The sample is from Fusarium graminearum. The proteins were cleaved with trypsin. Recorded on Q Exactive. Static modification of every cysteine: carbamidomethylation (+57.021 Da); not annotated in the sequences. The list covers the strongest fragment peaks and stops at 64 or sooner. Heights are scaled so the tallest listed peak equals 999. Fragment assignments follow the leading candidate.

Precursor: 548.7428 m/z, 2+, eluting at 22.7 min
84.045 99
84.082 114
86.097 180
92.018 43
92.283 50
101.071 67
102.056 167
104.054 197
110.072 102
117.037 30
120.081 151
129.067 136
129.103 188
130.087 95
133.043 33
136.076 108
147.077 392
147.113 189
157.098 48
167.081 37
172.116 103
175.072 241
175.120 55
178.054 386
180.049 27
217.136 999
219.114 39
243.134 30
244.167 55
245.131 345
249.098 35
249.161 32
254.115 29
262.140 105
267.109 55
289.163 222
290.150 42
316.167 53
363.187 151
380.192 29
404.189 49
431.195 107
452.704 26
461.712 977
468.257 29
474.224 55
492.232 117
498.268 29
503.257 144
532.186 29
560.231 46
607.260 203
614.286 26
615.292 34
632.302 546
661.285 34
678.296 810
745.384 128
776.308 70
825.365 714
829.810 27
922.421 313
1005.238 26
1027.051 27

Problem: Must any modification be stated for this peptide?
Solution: No modifications to list.

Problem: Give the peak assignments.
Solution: [(147.113, "y(1) +K"), (262.140, "y(2) +D"), (363.187, "y(3) +T"), (492.232, "y(4) +E"), (607.260, "y(5) +D"), (678.296, "y(6) +A"), (825.365, "y(7) +F"), (922.421, "y(8) +P"), (461.712, "y(8)^2+"), (175.072, "b(2) +SS"), (129.103, "y(1)-H2O"), (130.087, "y(1)-NH3"), (474.224, "y(4)-H2O"), (452.704, "y(8)-H2O^2+"), (254.115, "b(3)-H2O"), (147.077, "a(2)"), (217.136, "internal PF-CO"), (219.114, "internal FA"), (245.131, "internal PF"), (316.167, "internal PFA"), (431.195, "internal PFAD"), (661.285, "internal PFADET"), (84.045, "E-H2O immonium"), (84.082, "K-NH3 immonium"), (102.056, "E immonium"), (120.081, "F immonium")]

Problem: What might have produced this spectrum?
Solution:
- SSPFADETDK - secure

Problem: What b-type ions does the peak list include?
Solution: b2.